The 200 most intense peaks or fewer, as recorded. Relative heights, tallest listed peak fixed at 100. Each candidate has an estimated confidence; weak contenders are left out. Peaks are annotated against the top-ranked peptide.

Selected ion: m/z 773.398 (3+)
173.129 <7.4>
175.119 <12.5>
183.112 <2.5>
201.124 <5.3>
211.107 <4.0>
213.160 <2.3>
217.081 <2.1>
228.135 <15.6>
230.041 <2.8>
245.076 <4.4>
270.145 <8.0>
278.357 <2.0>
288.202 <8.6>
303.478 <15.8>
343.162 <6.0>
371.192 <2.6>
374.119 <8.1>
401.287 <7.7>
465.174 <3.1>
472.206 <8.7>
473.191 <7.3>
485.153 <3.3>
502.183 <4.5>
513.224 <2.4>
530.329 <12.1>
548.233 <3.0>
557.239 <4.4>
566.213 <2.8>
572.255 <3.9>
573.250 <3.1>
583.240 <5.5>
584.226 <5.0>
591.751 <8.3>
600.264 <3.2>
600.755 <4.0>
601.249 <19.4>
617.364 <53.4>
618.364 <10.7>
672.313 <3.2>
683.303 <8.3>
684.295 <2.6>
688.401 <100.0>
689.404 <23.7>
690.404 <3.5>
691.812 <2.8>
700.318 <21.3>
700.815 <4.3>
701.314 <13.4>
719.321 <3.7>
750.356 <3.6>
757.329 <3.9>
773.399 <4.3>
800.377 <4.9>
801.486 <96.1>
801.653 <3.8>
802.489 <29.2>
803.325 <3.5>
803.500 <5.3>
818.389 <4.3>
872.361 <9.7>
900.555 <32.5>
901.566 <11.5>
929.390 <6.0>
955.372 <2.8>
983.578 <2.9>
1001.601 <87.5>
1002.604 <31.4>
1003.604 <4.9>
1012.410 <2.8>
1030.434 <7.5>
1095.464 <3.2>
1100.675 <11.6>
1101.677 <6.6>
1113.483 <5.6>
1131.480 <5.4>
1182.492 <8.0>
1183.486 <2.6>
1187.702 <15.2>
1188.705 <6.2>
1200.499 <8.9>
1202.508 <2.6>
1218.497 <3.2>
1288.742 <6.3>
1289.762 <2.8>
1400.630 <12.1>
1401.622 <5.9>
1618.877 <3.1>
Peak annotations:
- y1+, 175.119
- y2+, 288.202
- y3+, 401.287
- y4+, 530.329
- y5+, 617.364
- y6+, 688.401
- y7+, 801.486
- y8+, 900.555
- y9+, 1001.601
- y10+, 1100.675
- y11+, 1187.702
- y12+, 1288.742
- y16+, 1618.877
- b2+, 228.135
- b3+, 343.162
- b4+, 472.206
- b5+, 601.249
- b6+, 700.318
- b7+, 757.329
- b8+, 872.361
- b9+, 929.390
- b10+, 1030.434
- b11+, 1131.480
- y9-H2O+, 983.578
- b2-NH3+, 211.107
- b5-H2O+, 583.240
- b5-NH3+, 584.226
- b11-H2O+, 1113.483
- b12-H2O+, 1200.499
- b14-H2O+, 1400.630
- a5+, 573.250
- precursor+++, 773.399
- internal VT-CO, 173.129
- internal VT-H2O, 183.112
- internal VT, 201.124
- internal VL, 213.160
- internal SE, 217.081
- internal DE, 245.076
- internal DEE, 374.119
- internal DEEV, 473.191
- internal QDEE, 502.183
- y5+ 13C, 618.364
- y6+ 13C, 689.404
- y6+ 13C2, 690.404
- y7+ 13C, 802.489
- y8+ 13C, 901.566
- y9+ 13C, 1002.604
- y9+ 13C2, 1003.604
- y10+ 13C, 1101.677
- y11+ 13C, 1188.705
- b14-H2O+ 13C, 1401.622
Candidates:
#1 VQDEEVGDGTTSVTVLASELLR 99%
Calculated monoisotopic mass: 2317.1649 Da
Backbone bonds with an ion: 20 of 21
Source protein: T-complex protein 1 subunit beta (CCT2, Q9W392)
Protein positions: 90-111
Organism: Drosophila melanogaster
Observed mass: 2317.172 Da
Order taken from the database: V1-Q2

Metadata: Species sampled: Drosophila melanogaster. The protein sample was treated with trypsin for digestion. The fragmentation method was HCD, and the measurements were made on Q Exactive HF.